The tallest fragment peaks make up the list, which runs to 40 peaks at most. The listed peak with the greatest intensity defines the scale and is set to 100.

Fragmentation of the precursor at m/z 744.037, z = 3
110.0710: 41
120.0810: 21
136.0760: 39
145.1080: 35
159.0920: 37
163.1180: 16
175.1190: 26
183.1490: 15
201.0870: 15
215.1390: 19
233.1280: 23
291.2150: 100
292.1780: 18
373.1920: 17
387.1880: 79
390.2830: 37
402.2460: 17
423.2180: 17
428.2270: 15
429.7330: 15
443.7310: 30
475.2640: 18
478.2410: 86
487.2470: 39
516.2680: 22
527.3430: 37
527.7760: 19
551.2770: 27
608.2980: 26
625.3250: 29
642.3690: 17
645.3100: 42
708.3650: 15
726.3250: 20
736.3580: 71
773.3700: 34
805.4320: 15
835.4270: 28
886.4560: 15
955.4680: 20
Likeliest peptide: (+144.10)-FMQGQVPYGSWYDHVK(+144.10)
Probability: 99%
PTMs: an iTRAQ 4-plex tag on the N-terminus and an iTRAQ 4-plex tag on K16
Molecular formula: C99[13C]6H148N24[15N]2O26S
Monoisotopic mass: 2229.0921 Da
Matched intensity: 48%
Bonds covered: 11 of 15
Taxon: Mus musculus
Measured neutral mass: 2229.089 Da
Residues whose order the peaks leave open: P7-W11
Interpreted peaks: 110.0710 H immonium, 120.0810 F immonium, 136.0760 Y immonium, 145.1080 cleaved tag, 159.0920 W immonium, 291.2150 y1, 292.1780 b1, 390.2830 y2, 423.2180 b2, 527.3430 y3, 551.2770 b3, 608.2980 b4, 642.3690 y4, 708.3650 a5, 736.3580 b5, 805.4320 y5, 835.4270 b6

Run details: Biological source: Mus musculus. Recorded for this sample: material: sperm; itraq mix: Cmtm4 knockout and wild type. Digestion: trypsin. Instrument | Q Exactive.